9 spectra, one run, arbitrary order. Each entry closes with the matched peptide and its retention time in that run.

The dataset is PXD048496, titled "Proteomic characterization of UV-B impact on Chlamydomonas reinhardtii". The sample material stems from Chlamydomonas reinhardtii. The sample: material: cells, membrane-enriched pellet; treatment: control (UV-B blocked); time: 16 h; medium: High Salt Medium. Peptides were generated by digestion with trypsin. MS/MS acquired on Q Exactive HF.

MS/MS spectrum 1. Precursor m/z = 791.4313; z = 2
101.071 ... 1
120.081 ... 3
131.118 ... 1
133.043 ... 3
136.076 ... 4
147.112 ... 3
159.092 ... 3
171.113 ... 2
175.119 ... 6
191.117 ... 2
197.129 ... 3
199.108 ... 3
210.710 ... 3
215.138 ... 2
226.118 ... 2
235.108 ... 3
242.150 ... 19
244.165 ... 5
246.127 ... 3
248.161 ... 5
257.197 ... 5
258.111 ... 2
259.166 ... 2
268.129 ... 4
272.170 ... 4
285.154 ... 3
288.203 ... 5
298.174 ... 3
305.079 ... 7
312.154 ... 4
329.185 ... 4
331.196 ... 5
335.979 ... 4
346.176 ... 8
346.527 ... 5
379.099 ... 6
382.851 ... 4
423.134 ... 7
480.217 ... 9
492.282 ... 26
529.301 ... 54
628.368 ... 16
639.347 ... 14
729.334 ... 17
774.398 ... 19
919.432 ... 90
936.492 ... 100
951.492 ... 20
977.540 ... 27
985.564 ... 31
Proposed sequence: IQISYSYVVPTSPK
ID confidence: 0.99
Also possible: none
Fragment matches: 147.112 -> y1, 244.165 -> y2, 331.196 -> y3, 529.301 -> y5, 628.368 -> y6, 977.540 -> y9, 242.150 -> b2, 936.492 -> b8-H2O, 298.174 -> int VPT, 101.071 -> Q immonium, 136.076 -> Y immonium
RT (min): 46.7

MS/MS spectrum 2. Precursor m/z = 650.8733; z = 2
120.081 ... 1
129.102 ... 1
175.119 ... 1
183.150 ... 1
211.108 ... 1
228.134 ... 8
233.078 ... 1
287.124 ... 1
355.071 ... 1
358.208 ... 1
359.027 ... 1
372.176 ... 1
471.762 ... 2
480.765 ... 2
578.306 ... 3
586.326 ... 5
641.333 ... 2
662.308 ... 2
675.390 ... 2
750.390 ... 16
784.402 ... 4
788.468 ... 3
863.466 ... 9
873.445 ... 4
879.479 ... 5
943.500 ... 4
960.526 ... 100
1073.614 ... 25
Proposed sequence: VQLPLTAFQQR
ID confidence: 0.99
Also possible: none
Fragment matches: 175.119 -> y1, 578.306 -> y4, 750.390 -> y6, 863.466 -> y7, 960.526 -> y8, 480.765 -> y8²⁺, 1073.614 -> y9, 228.134 -> b2, 943.500 -> y8-NH3, 471.762 -> y8-H2O²⁺, 211.108 -> b2-NH3, 120.081 -> F immonium
RT (min): 52.0

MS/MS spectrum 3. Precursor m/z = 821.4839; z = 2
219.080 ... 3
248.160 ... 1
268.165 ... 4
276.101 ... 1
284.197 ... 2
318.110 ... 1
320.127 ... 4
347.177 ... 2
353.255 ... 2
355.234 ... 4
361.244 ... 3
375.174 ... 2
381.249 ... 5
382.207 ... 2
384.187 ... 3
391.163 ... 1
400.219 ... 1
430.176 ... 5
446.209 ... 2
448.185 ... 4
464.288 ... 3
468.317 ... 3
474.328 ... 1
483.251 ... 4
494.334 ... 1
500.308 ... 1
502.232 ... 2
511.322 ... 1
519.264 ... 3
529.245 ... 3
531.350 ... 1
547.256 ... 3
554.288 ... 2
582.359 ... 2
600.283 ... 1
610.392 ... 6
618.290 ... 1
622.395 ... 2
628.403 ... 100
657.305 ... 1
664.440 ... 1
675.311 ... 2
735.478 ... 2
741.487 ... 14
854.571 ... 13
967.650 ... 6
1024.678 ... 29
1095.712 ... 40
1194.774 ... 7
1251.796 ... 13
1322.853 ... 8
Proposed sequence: TAM[Oxidation]AGVAGILIPGLLTK
ID confidence: 0.99
Also possible: none
Fragment matches: 248.160 -> y2, 361.244 -> y3, 474.328 -> y4, 531.350 -> y5, 628.403 -> y6, 741.487 -> y7, 854.571 -> y8, 967.650 -> y9, 1024.678 -> y10, 1095.712 -> y11, 1194.774 -> y12, 1251.796 -> y13, 320.127 -> b3, 391.163 -> b4, 448.185 -> b5, 547.256 -> b6, 618.290 -> b7, 675.311 -> b8, 610.392 -> y6-H2O, 384.187 -> b5-CH4SO, 430.176 -> b5-H2O, 529.245 -> b6-H2O, 554.288 -> b7-CH4SO, 600.283 -> b7-H2O, 657.305 -> b8-H2O, 219.080 -> int AM[Oxidation], 268.165 -> int IPG, 276.101 -> int M[Oxidation]AG, 284.197 -> int GIL, 355.234 -> int AGIL, 381.249 -> int LIPG
RT (min): 85.9

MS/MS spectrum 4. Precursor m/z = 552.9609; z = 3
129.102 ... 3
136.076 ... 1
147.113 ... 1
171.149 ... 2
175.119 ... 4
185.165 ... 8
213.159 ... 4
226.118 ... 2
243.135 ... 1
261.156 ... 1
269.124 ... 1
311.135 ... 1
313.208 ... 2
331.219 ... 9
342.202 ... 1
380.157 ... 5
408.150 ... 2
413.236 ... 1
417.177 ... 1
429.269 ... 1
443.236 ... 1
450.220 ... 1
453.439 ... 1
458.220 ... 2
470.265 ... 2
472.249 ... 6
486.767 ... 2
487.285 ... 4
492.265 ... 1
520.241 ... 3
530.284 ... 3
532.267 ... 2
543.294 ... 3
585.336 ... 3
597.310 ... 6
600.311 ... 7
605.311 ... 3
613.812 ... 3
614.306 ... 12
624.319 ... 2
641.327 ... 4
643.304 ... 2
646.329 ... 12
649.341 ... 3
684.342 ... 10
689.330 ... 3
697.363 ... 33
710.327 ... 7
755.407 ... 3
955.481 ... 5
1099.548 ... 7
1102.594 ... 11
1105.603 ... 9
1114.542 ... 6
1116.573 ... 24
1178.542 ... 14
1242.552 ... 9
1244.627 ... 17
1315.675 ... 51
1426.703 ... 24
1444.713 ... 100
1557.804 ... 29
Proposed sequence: VLEAQGSSALSPADRR
ID confidence: 0.99
Also possible: none
Fragment matches: 175.119 -> y1, 331.219 -> y2, 486.767 -> y9²⁺, 530.284 -> y10²⁺, 1116.573 -> y11, 1244.627 -> y12, 1315.675 -> y13, 1444.713 -> y14, 1557.804 -> y15, 213.159 -> b2, 342.202 -> b3, 413.236 -> b4, 313.208 -> y2-H2O, 597.310 -> y5-NH3, 684.342 -> y6-NH3, 955.481 -> y9-NH3, 1099.548 -> y11-NH3, 613.812 -> y12-H2O²⁺, 614.306 -> y12-NH3²⁺, 649.341 -> y13-H2O²⁺, 1426.703 -> y14-H2O, 185.165 -> a2, 243.135 -> int LE
RT (min): 13.3

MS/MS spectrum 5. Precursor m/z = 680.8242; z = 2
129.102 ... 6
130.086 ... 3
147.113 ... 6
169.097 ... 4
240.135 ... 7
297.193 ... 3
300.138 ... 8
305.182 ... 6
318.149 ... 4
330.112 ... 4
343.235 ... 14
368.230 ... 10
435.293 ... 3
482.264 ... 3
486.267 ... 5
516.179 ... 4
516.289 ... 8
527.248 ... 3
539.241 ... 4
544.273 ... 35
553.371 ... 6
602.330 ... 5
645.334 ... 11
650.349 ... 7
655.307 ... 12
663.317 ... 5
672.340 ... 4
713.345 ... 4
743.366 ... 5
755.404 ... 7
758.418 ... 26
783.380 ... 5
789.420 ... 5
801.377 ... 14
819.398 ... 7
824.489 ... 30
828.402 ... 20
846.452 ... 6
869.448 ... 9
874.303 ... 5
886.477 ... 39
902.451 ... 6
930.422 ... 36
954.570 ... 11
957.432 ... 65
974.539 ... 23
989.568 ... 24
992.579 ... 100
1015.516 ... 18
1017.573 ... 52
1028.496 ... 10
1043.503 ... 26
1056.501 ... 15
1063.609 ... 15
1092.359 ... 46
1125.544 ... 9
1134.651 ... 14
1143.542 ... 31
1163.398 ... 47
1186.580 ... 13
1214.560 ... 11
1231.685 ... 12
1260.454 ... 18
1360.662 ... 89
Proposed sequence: MSVIEEQPNGEK
ID confidence: 0.99
Also possible: none
Fragment matches: 147.113 -> y1, 544.273 -> y5, 672.340 -> y6, 801.377 -> y7, 930.422 -> y8, 1043.503 -> y9, 318.149 -> b3, 1214.560 -> b11, 129.102 -> y1-H2O, 130.086 -> y1-NH3, 527.248 -> y5-NH3, 655.307 -> y6-NH3, 1125.544 -> y10-NH3, 300.138 -> b3-H2O
Likely co-fragmented peptide: KPAAPAPSSPLPVK/2 at m/z 680.40, with 297.193 -> b3, 343.235 -> y3, 368.230 -> b4, 553.371 -> y5, 824.489 -> y8, 992.579 -> y10, 1017.573 -> b11, 1134.651 -> y12
RT (min): 14.1

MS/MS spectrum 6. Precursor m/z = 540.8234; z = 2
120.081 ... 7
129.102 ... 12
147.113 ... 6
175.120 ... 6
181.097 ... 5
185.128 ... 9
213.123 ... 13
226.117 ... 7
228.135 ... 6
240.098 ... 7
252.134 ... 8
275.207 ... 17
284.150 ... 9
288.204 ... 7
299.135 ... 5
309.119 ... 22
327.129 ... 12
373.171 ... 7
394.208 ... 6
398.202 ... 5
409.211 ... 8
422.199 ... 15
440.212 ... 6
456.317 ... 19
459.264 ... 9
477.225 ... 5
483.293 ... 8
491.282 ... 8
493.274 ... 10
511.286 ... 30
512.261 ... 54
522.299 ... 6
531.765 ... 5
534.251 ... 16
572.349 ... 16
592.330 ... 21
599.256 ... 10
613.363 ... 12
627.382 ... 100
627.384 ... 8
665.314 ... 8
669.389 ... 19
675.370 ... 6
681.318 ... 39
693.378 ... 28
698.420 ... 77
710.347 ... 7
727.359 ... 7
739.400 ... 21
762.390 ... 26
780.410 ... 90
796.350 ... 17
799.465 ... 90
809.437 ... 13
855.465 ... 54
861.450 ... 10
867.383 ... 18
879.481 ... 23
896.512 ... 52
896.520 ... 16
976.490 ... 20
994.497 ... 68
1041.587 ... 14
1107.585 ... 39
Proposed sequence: LAPTAPLEIR
ID confidence: 0.99
Also possible: none
Fragment matches: 175.120 -> y1, 288.204 -> y2, 627.382 -> y5, 698.420 -> y6, 799.465 -> y7, 896.520 -> y8, 185.128 -> b2
RT (min): 31.1

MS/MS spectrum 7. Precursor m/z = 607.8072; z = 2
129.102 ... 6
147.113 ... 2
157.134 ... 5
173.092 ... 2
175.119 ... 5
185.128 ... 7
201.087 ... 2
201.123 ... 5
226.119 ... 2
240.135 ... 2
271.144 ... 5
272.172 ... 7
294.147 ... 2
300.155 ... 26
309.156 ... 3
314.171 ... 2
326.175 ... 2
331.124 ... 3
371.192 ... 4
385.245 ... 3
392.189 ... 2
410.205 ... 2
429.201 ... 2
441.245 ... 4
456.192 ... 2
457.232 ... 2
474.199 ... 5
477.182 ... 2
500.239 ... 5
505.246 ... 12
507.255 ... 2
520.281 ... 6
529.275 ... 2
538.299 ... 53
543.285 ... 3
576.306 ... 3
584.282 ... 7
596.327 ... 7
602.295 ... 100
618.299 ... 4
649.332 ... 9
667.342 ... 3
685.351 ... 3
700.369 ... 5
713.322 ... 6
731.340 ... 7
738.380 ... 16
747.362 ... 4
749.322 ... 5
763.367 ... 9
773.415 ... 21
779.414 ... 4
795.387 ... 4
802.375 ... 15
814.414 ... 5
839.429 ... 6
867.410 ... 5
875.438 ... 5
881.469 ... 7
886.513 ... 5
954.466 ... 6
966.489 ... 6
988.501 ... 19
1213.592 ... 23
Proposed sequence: LADIAEPPNM[Oxidation]K
ID confidence: 0.99
Also possible: none
Fragment matches: 147.113 -> y1, 294.147 -> y2, 505.246 -> y4, 602.295 -> y5, 731.340 -> y6, 802.375 -> y7, 185.128 -> b2, 300.155 -> b3, 129.102 -> y1-H2O, 441.245 -> y4-CH4SO, 538.299 -> y5-CH4SO, 667.342 -> y6-CH4SO, 713.322 -> y6-H2O, 738.380 -> y7-CH4SO, 966.489 -> y9-CH4SO, 157.134 -> a2, 309.156 -> int PPN, 314.171 -> int IAE, 371.192 -> int ADIA, 429.201 -> int DIAE, 456.192 -> int PPNM[Oxidation]
RT (min): 14.5

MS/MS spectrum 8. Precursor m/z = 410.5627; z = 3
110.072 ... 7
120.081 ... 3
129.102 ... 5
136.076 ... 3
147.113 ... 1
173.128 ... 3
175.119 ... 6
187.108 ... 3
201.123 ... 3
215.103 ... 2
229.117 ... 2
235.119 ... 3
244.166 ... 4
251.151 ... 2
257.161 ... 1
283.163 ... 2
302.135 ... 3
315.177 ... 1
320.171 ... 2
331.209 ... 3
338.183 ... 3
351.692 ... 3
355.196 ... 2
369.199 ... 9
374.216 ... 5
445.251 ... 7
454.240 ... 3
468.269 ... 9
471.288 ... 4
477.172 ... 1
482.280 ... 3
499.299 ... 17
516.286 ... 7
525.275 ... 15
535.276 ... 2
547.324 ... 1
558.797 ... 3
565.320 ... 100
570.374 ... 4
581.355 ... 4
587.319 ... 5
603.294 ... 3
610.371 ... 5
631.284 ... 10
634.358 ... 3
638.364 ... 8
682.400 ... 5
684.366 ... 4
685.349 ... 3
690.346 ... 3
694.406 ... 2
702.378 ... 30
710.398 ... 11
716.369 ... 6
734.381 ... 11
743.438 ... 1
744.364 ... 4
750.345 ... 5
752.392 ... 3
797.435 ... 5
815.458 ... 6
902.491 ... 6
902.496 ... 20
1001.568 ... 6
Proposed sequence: IDVSLHPHGVR
ID confidence: 0.99
Also possible: none
Fragment matches: 175.119 -> y1, 331.209 -> y3, 468.269 -> y4, 565.320 -> y5, 283.163 -> y5²⁺, 702.378 -> y6, 351.692 -> y6²⁺, 815.458 -> y7, 902.496 -> y8, 1001.568 -> y9, 558.797 -> y10²⁺, 229.117 -> b2, 257.161 -> y2-NH3, 685.349 -> y6-NH3, 201.123 -> a2, 187.108 -> int VS, 215.103 -> int DV, 235.119 -> int HP, 251.151 -> int LH, 302.135 -> int DVS, 320.171 -> int SLH-H2O, 338.183 -> int SLH, 110.072 -> H immonium
RT (min): 13.5

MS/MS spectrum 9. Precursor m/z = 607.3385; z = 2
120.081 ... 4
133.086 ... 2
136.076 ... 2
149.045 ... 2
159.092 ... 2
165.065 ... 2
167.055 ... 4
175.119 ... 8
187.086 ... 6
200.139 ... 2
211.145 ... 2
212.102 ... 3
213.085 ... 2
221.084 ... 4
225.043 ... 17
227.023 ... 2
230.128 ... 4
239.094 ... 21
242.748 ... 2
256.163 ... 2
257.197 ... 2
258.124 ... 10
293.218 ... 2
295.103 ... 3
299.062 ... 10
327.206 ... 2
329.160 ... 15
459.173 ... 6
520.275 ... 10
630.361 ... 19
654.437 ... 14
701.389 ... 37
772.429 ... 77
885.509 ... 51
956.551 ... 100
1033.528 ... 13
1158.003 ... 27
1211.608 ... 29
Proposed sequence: AWALAALAAAER
ID confidence: 0.99
Also possible: none
Fragment matches: 175.119 -> y1, 630.361 -> y6, 701.389 -> y7, 772.429 -> y8, 885.509 -> y9, 956.551 -> y10, 258.124 -> b2, 329.160 -> b3, 230.128 -> a2, 256.163 -> int ALA, 159.092 -> W immonium
RT (min): 67.9